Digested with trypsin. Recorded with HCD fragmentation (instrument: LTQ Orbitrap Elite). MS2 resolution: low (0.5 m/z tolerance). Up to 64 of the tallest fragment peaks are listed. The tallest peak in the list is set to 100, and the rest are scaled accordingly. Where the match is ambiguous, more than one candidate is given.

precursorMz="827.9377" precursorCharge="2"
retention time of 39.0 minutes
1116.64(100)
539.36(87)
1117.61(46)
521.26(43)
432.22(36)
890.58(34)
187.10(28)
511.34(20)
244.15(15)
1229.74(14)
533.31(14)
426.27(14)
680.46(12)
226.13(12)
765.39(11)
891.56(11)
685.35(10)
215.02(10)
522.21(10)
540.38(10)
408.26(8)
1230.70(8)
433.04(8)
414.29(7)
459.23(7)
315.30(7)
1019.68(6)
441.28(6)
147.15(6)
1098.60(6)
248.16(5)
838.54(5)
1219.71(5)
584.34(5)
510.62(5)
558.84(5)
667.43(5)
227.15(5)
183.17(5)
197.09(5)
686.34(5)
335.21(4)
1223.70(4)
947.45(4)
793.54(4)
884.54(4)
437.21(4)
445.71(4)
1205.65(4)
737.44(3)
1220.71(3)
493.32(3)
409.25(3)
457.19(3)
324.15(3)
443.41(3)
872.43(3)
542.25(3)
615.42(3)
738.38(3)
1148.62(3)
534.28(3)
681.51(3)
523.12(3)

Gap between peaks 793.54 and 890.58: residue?
The match is proline (P): gap 97.04, residue mass 97.05.

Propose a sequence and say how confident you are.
{"(-17.03)-QADKLPEPIFTPSTK": "99%"}

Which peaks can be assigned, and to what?
  1116.64 y(10)
  539.36 b(5)
  1117.61 y(10) isotope
  521.26 b(5)-H2O
  432.22 y(4)
  890.58 y(8)
  511.34 a(5)
  1229.74 y(11)
  533.31 y(5)
  426.27 b(4)
  680.46 y(6)
  765.39 b(7)
  891.56 y(8) isotope
  522.21 b(5)-H2O isotope
  540.38 b(5) isotope
  408.26 b(4)-H2O
  1230.70 y(11) isotope
  433.04 y(4) isotope
  414.29 y(4)-H2O
  1019.68 y(9)
  147.15 y(1)
  1098.60 y(10)-H2O
  248.16 y(2)
  558.84 y(10)++
  183.17 b(2)
  335.21 y(3)
  1223.70 b(11)
  793.54 y(7)
  1205.65 b(11)-H2O
  615.42 y(11)++
  534.28 y(5) isotope
  681.51 y(6) isotope

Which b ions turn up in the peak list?
b2, b4, b5, b7 and b11.

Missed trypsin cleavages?
Cleavage was missed after K4, for a total of 1.

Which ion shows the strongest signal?
The m/z 1116.64 peak is y(10), meaning the last 10 residues (PEPIFTPSTK), charge 1+.

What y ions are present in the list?
y1, y2, y3, y4, y5, y6, y7, y8, y9, y10 and y11.